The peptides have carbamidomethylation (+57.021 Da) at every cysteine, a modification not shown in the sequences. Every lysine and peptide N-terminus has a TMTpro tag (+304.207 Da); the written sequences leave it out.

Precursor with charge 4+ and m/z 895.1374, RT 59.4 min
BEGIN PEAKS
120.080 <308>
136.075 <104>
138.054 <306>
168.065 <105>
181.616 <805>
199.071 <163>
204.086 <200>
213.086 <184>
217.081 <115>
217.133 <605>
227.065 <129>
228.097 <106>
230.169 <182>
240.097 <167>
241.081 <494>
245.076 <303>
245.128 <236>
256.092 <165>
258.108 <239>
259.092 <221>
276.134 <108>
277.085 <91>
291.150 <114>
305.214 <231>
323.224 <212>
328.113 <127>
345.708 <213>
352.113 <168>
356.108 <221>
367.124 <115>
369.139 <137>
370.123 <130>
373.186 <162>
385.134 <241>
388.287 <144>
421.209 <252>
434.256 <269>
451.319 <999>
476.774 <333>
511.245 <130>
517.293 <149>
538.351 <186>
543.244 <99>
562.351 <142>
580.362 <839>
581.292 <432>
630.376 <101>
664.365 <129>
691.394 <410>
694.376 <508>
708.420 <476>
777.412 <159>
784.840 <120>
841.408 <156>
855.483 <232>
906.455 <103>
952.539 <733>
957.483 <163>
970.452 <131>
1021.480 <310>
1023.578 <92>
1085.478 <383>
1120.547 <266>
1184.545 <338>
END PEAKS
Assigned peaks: 451.319 y1 +K, 580.362 y2 +E, 708.420 y3 +Q, 855.483 y4 +F, 952.539 y5 +P, 476.774 y5++, 1023.578 y6 +A, 434.256 b1 +E, 581.292 b2 +M(+15.99), 694.376 b3 +L, 841.408 b4 +M(+15.99), 970.452 b5 +E, 1085.478 b6 +D, 1184.545 b7 +V, 562.351 y2-H2O, 691.394 y3-NH3, 345.708 y3-H2O++, 517.293 b2-CH4SO, 630.376 b3-CH4SO, 777.412 b4-CH4SO, 906.455 b5-CH4SO, 1021.480 b6-CH4SO, 1120.547 b7-CH4SO, 217.081 int(ED-CO), 217.133 int(PF-CO), 227.065 int(ED-H2O), 240.097 int(EQ-H2O), 241.081 int(EE-H2O), 245.076 int(ED), 245.128 int(PF), 258.108 int(EQ), 259.092 int(EE), 276.134 int(FQ), 277.085 int(M(+15.99)E), 373.186 int(PFQ), 120.080 immonium F, 305.214 whole tag
Candidates: {"EM(+15.99)LM(+15.99)EDVGS(+79.97)EEEQEEEDEAPFQEK": "very high, 99%"}
Formula: C133[13C]14H228N29[15N]4O63PS2 | Calculated mass: 3576.5182 Da | Matched intensity: 69% | Protein: Nuclear ubiquitous casein and cyclin-dependent kinase substrate 1 (NUCKS1, Q9H1E3) | Residues: 105-128 | Stretches of unproven order: G8-E18

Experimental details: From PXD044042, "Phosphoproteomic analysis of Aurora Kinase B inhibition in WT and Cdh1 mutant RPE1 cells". This sample is of Homo sapiens origin. Sample conditions: strain: RPE1; material: cells; tmt mix: wild type and Cdh1 mutant, barasertib and untreated. enzyme=trypsin. Tandem mass spectra were obtained on Orbitrap Eclipse by means of HCD fragmentation.